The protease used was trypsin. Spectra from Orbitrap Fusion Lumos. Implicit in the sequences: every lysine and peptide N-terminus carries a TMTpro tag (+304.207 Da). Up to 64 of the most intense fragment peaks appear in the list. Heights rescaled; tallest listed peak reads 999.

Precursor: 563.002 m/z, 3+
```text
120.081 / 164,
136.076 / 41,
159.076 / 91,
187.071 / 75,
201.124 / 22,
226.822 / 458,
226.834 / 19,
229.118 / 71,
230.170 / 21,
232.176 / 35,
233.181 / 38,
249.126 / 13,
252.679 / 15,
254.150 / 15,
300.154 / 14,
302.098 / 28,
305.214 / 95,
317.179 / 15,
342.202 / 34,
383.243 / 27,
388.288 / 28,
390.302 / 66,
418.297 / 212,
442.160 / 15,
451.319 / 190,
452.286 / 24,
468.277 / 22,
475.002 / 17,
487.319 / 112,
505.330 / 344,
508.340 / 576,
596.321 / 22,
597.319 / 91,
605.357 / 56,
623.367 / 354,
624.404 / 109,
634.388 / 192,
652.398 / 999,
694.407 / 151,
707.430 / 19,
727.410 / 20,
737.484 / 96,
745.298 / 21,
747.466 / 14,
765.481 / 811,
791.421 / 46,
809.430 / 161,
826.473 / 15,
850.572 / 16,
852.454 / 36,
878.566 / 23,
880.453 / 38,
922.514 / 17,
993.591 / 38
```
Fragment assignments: {"immonium F": 120.081, "DA-CO internal": 159.076, "DA internal": 187.071, "ID-CO internal": 201.124, "ID internal": 229.118, "IDA internal": 300.154, "DAD internal": 302.098, "intact tag": 305.214, "LID internal": 342.202, "a1": 390.302, "b1": 418.297, "y1": 451.319, "b2-H2O": 487.319, "b2": 505.330, "y2": 508.340, "y3-H2O": 605.357, "y3": 623.367, "a3": 624.404, "b3-H2O": 634.388, "b3": 652.398, "y4": 694.407, "a4": 737.484, "b4-H2O": 747.466, "b4": 765.481, "y5-H2O": 791.421, "y5": 809.430, "a5": 850.572, "b5": 878.566, "y6": 922.514, "b6": 993.591}
Top candidate: ISFLIDADGK
How sure: almost certain, 99%
Mods: only the fixed ones | Calculated monoisotopic mass: 1685.9849 Da | Explained intensity: 83%